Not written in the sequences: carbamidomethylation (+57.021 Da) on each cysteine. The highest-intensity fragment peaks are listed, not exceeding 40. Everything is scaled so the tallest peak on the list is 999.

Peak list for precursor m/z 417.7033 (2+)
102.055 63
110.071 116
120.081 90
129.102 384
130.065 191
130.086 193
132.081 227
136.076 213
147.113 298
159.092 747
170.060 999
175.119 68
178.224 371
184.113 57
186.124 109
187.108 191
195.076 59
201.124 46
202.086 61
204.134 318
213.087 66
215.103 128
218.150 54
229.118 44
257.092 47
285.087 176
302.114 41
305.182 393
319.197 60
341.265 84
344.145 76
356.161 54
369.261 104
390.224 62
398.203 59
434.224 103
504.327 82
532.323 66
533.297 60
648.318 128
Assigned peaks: 147.113 y1+; 204.134 y2+; 305.182 y3+; 434.224 y4+; 533.297 y5+; 648.318 y6+; 302.114 b2+; 129.102 y1-H2O+; 130.086 y1-NH3+; 186.124 y2-H2O+; 187.108 y2-NH3+; 344.145 int. DVE; 102.055 immonium E; 159.092 immonium W
Putative peptide: WDVETGK
Posterior probability: 0.99
Molecular formula: C37H55N9O13
Share of listed intensity explained: 46%
Bond coverage: 6 of 6
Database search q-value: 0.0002
Residues whose order the peaks leave open: none

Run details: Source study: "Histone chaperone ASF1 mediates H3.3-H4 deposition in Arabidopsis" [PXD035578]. The analysed material came from Arabidopsis thaliana. The sample: strain: Col-0; method: IP-MS, 140 min gradient, Orbitrap. The proteins underwent trypsin digestion. Fragmentation was carried out by HCD.